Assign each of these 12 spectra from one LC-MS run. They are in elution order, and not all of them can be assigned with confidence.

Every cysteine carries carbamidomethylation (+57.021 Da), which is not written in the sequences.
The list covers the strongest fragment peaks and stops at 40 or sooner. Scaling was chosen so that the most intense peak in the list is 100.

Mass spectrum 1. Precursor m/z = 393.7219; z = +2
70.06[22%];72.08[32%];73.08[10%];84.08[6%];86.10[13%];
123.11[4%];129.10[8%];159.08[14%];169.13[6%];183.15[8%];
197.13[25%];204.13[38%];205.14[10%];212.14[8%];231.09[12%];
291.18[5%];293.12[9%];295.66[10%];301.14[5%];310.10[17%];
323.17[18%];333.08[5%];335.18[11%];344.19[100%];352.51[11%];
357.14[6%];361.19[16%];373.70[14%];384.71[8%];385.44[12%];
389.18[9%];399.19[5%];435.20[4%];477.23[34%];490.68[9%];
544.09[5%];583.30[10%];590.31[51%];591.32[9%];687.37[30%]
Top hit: VPISADGK
Confidence: 90%
Alternatives: none close
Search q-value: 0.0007
Marked peaks:
204.13 y2
477.23 y5
590.31 y6
295.66 y6 2+
687.37 y7
344.19 y7 2+
197.13 b2
583.30 b6
129.10 y1-H2O
335.18 y7-H2O 2+
169.13 a2
70.06 imm. P
72.08 imm. V
86.10 imm. L/I

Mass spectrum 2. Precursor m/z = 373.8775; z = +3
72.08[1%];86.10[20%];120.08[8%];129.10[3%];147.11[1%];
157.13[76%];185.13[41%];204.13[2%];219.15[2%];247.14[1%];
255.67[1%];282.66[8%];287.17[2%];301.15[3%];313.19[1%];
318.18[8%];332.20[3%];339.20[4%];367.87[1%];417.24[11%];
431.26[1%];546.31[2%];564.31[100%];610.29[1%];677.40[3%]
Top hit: (-17.03)-QSKPADLLHK
Confidence: 90%
Alternatives: none close
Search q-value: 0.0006
Marked peaks:
147.11 y1
255.67 y4 2+
313.19 y5 2+
610.29 b6
129.10 y1-H2O
367.87 precursor-H2O 3+
86.10 imm. L/I

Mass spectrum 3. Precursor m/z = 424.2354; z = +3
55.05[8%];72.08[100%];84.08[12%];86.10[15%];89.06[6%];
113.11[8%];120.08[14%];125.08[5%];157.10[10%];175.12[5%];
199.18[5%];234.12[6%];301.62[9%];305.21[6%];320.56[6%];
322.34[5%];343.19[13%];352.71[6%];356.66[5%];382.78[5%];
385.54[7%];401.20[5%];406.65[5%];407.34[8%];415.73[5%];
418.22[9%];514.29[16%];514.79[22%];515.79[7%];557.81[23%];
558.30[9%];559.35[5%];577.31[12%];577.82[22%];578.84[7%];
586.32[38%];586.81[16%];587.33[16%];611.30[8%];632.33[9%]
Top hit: VGSPSHFSALLR
Confidence: 90%
Alternatives: none close
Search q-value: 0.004
Marked peaks:
175.12 y1
559.35 y5
514.29 y9 2+
343.19 y9 3+
557.81 y10 2+
586.32 y11 2+
157.10 b2
577.31 y11-H2O 2+
72.08 imm. V
86.10 imm. L/I
120.08 imm. F

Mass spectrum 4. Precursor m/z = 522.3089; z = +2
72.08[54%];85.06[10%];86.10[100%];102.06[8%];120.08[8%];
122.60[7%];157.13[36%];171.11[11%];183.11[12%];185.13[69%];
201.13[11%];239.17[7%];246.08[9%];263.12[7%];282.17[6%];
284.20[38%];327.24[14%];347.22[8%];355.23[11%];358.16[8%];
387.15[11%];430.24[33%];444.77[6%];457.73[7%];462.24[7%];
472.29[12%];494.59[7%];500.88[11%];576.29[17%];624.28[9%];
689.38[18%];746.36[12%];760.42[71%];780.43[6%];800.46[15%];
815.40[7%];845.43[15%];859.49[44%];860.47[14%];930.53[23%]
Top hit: LAVAINDLSK
Confidence: 99%
Alternatives: none close
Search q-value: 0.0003
Marked peaks:
347.22 y3
576.29 y5
689.38 y6
760.42 y7
859.49 y8
430.24 y8 2+
930.53 y9
185.13 b2
284.20 b3
355.23 b4
157.13 a2
327.24 a4
72.08 imm. V
86.10 imm. L/I

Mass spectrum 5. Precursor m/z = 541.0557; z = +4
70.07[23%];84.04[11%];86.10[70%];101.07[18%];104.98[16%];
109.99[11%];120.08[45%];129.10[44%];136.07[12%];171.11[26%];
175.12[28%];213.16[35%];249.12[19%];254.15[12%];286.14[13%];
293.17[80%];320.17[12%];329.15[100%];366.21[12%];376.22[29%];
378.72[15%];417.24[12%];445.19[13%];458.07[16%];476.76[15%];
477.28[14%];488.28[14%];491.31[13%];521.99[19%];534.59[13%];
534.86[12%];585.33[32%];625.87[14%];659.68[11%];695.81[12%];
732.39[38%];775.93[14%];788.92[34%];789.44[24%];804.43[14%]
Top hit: GKPQPQFEQVRPALPALER
Confidence: 90%
Alternatives: none close
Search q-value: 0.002
Marked peaks:
175.12 y1
417.24 y3
488.28 y4
585.33 y5
293.17 y5 2+
732.39 b13 2+
376.22 y7-H2O 2+
70.07 imm. P
86.10 imm. L/I
120.08 imm. F

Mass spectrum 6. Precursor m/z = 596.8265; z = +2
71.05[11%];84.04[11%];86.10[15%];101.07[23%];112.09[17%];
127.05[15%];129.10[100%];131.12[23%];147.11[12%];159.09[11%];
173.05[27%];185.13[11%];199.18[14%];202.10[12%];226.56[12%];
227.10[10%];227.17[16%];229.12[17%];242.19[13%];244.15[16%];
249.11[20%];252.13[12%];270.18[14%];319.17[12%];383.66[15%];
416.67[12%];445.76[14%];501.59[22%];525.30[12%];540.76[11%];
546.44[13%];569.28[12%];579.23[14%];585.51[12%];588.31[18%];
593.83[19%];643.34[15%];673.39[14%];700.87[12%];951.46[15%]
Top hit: LKIDAWFGSR
Confidence: 60%
Alternatives: none close
Marked peaks:
319.17 y3
951.46 y8
242.19 b2
588.31 precursor-NH3 2+
86.10 imm. L/I
112.09 imm. R-NH3
159.09 imm. W

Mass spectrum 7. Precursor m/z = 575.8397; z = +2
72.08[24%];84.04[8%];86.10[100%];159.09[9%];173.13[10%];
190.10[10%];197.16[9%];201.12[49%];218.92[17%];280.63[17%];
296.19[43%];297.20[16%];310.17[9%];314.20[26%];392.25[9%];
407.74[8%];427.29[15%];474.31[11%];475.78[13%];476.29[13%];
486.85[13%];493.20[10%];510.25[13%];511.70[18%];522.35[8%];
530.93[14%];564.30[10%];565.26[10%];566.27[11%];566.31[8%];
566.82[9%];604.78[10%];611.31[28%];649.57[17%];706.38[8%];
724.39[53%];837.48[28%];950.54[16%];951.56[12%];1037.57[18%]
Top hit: LSLLITEAYK
Confidence: 99%
Alternatives: none close
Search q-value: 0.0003
Marked peaks:
310.17 y2
510.25 y4
611.31 y5
724.39 y6
837.48 y7
950.54 y8
475.78 y8 2+
1037.57 y9
201.12 b2
314.20 b3
427.29 b4
706.38 y6-H2O
296.19 b3-H2O
522.35 b5-H2O
173.13 a2
566.82 precursor-H2O 2+
84.04 imm. E-H2O
86.10 imm. L/I

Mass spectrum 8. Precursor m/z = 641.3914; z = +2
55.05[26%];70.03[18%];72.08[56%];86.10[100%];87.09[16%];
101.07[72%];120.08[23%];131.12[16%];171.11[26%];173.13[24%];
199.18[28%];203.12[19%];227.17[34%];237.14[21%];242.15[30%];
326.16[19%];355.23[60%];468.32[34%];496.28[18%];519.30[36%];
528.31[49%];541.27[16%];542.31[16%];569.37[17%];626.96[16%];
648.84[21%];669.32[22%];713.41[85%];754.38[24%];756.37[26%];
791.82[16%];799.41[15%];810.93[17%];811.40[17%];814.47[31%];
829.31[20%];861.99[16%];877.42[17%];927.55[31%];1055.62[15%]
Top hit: LLQLTPEQVLK
Confidence: 90%
Alternatives: none close
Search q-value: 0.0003
Marked peaks:
713.41 y6
814.47 y7
927.55 y8
1055.62 y9
528.31 y9 2+
227.17 b2
355.23 b3
468.32 b4
569.37 b5
519.30 y9-H2O 2+
199.18 a2
72.08 imm. V
86.10 imm. L/I
101.07 imm. Q

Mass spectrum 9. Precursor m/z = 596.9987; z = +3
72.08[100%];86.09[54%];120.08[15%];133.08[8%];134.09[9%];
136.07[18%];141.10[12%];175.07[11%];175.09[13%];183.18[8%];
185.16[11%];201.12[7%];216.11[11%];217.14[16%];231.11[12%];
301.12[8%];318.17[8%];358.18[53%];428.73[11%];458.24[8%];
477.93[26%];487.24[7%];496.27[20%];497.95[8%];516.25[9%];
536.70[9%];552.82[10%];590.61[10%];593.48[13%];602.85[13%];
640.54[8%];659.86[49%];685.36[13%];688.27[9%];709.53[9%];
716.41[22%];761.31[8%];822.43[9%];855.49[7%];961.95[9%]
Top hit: (-17.03)-QFVIDVLHPGRPNVSK
Confidence: 90%
Alternatives: none close
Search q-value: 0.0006
Marked peaks:
496.27 y9 2+
552.82 y10 2+
659.86 y12 2+
716.41 y13 2+
358.18 b3
685.36 b6
231.11 a2
72.08 imm. V
86.09 imm. L/I
120.08 imm. F

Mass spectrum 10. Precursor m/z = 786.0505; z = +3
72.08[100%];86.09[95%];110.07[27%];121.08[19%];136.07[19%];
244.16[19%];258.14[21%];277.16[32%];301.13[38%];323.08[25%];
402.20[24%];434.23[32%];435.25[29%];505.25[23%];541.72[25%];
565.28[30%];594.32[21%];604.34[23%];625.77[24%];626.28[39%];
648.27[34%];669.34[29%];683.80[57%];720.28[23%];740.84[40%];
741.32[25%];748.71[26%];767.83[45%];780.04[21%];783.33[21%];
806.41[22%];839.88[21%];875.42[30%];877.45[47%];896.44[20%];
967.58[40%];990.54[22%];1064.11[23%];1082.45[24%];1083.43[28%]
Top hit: YHPEVDPDEVNALAQLMTWK
Confidence: 99%
Alternatives: none close
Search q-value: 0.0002
Marked peaks:
434.23 y3
565.28 y4
806.41 y6
877.45 y7
990.54 y8
301.13 b2
626.28 b5
741.32 b6
1082.45 b9
541.72 b9 2+
648.27 b11 2+
683.80 b12 2+
839.88 b15 2+
896.44 b16 2+
780.04 precursor-H2O 3+
72.08 imm. V
86.09 imm. L/I
110.07 imm. H
136.07 imm. Y

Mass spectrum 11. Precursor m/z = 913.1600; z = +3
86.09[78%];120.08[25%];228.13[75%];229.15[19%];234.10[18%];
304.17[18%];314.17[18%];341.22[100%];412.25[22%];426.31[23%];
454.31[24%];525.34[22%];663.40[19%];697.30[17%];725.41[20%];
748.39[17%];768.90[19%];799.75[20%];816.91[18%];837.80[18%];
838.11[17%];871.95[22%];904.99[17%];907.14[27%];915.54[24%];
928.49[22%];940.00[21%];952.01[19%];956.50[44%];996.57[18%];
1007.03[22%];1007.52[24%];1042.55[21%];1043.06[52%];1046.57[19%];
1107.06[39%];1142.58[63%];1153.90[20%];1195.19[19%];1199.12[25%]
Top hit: GGLLIAEATGISDTSLGFPHVPGIWTK
Confidence: 90%
Alternatives: none close
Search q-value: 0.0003
Marked peaks:
956.50 y18 2+
1007.03 y19 2+
1042.55 y20 2+
1107.06 y21 2+
1142.58 y22 2+
1199.12 y23 2+
228.13 b3
341.22 b4
454.31 b5
525.34 b6
725.41 b8
996.57 b11
426.31 a5
907.14 precursor-H2O 3+
86.09 imm. L/I
120.08 imm. F

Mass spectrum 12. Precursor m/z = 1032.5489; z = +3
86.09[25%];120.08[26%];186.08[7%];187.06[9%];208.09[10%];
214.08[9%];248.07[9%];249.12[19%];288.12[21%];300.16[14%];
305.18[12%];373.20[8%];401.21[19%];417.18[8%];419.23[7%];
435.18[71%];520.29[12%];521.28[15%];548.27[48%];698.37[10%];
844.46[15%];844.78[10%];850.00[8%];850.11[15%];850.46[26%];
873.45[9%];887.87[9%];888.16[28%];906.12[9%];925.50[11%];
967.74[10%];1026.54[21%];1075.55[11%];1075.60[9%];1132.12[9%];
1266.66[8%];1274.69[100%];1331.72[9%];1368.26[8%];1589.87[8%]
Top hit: FTGEIPTSISTLASTLTFLELGHNFLTGK
Confidence: 90%
Alternatives: none close
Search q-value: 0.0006
Marked peaks:
305.18 y3
873.45 y8
1589.87 y14
1075.60 y20 2+
1132.12 y21 2+
1274.69 y24 2+
249.12 b2
435.18 b4
548.27 b5
417.18 b4-H2O
1026.54 precursor-H2O 3+
401.21 internal-TGEI
419.23 internal-FLTG
86.09 imm. L/I
120.08 imm. F

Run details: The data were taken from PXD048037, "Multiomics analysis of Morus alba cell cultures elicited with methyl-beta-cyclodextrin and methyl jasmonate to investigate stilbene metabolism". organism=Morus alba. Experimental condition: material: suspension culture cells; extract: total protein, phenol extraction, tryptic digest; time: 48 h. The peptides result from digestion with trypsin. Setup: 6550 iFunnel Q-TOF LC/MS, CID.